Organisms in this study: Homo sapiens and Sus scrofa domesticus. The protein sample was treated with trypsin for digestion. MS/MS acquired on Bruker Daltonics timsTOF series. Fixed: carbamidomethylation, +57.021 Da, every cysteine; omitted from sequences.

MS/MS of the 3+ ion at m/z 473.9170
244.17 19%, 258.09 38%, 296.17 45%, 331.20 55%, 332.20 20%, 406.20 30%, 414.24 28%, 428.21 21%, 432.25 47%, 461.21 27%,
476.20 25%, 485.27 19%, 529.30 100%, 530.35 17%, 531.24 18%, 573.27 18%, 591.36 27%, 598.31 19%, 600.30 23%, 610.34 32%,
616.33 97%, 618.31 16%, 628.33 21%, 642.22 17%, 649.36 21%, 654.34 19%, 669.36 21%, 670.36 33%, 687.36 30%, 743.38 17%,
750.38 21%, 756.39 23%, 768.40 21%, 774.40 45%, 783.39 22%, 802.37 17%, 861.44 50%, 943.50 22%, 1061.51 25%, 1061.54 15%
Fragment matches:
* 331.20 = y_3 +SPK
* 432.25 = y_4 +T
* 529.30 = y_5 +P
* 616.33 = y_6 +S
* 687.36 = y_7 +A
* 774.40 = y_8 +S
* 861.44 = y_9 +S
* 1061.54 = y_11 +TV
* 414.24 = y_4-H2O
* 598.31 = y_6-H2O
* 669.36 = y_7-H2O
* 756.39 = y_8-H2O
* 628.33 = b_7-H2O
Candidate: GTTVTVSSASPTSPK
Probability: 0.99
Mods: none
Precursor mass error: +2.7 ppm
Explained intensity: 47%
Order not fixed by the main ion series: G1-V4, T5-V6, S13-K15